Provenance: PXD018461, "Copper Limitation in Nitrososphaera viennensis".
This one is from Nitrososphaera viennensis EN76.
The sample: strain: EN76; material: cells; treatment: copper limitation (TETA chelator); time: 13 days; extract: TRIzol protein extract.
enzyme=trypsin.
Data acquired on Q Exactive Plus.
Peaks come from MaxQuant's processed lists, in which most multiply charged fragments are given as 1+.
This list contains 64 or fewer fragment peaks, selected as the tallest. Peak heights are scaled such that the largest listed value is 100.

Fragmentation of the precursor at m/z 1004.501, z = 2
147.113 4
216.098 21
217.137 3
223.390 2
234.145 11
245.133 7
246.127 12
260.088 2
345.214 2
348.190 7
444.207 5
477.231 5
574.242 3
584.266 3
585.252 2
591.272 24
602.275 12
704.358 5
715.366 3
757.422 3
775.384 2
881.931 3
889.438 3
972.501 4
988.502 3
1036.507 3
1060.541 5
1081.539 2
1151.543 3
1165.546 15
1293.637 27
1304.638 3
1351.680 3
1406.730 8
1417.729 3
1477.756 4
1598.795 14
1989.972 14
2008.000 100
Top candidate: TNLDSAIKEFNAINENSK
Confidence: secure
Modifications: none | Chemical formula: C85H138N24O32 | Share of listed intensity explained: 78% | Bond coverage: 15 of 17 | Species: Nitrososphaera viennensis | Observed mass: 2006.987 Da | Residues whose order the peaks leave open: T1-N2, L3-D4
Matched peaks: 147.113 = y1; 216.098 = b2; 234.145 = y2; 348.190 = y3; 444.207 = b4; 477.231 = y4; 574.242 = y5-NH3; 584.266 = b6-H2O; 585.252 = b6-NH3; 591.272 = y5; 602.275 = b6; 704.358 = y6; 715.366 = b7; 775.384 = y7; 889.438 = y8; 972.501 = b9; 1036.507 = y9; 1165.546 = y10; 1293.637 = y11; 1304.638 = b12; 1406.730 = y12; 1417.729 = b13; 1477.756 = y13; 2008.000 = p